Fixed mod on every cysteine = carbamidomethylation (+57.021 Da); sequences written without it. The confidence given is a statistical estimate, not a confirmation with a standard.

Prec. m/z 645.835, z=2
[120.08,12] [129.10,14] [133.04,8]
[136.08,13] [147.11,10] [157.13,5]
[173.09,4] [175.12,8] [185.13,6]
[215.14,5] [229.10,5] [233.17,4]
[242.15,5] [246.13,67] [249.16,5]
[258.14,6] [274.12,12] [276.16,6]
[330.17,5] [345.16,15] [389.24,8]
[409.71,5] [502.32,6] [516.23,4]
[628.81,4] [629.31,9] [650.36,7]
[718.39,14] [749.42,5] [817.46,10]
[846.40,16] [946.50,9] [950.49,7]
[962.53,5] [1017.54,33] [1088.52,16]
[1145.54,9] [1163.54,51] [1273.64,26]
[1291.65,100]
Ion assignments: 147.11 y(1) +K, 276.16 y(2) +E, 389.24 y(3) +I, 502.32 y(4) +L, 718.39 y(6) +SE, 817.46 y(7) +V, 946.50 y(8) +E, 1017.54 y(9) +A, 274.12 b(2) +CL, 345.16 b(3) +A, 129.10 y(1)-18, 258.14 y(2)-18, 133.04 a(1), 246.13 a(2), 330.17 SEL internal
Interpretation: CLAEVSELIEK
Probability correct: 0.99
Molecular formula: C55H95N13O20S | Theoretical neutral mass: 1289.6537 Da | Share of listed intensity explained: 40% | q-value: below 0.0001 | From protein: (S)-3-amino-2-methylpropionate transaminase (g.39442, A0A1B6FKA1) | Protein positions: 267-277 | Stretches of unproven order: C1-L2, S6-E7

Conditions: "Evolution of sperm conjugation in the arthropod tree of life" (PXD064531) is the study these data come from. Experimental condition: organism: Cuerna striata; material: spermatostyles (pooled from several males); extract: SDS-PAGE gel slice, in-gel tryptic digest; fraction: gel slice 2. The digesting enzyme was trypsin. The mass spectrometer was Orbitrap Fusion Lumos.